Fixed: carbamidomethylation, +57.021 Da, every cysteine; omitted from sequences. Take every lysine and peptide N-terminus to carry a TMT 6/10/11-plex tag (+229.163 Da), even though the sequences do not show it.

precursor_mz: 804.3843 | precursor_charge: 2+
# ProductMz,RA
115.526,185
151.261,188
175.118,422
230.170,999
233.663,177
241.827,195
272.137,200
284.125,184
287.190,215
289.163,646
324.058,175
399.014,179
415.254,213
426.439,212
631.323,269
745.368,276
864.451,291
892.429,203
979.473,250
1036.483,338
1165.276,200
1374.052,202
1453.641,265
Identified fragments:
ion	m/z
y1	175.118
y2	289.163
b1	287.190
b2	415.254
b4	631.323
b6	745.368
b7	892.429
b8	979.473
b9	1036.483
y2-NH3	272.137
internal-PGE	284.125
tag ion	230.170
What it could be:
1. GQESGGFSGPGENR	0.99
Modified residues: only the fixed ones
Monoisotopic mass: 1606.7539 Da
Mass error: +0.1 ppm
Matched intensity: 65%
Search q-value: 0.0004
Source protein: RNA-binding protein EWS (EWSR1, Q01844)
Taxon: Homo sapiens
Termini: one end was not made by the enzyme

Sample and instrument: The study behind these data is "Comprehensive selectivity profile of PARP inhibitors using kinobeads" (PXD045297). Species of origin: Homo sapiens. Experimental condition: material: lysate mix of HEK293, K-562, HepG2 cells and placenta; method: kinobeads pull-down, TMT labelled. Cleavage enzyme: trypsin.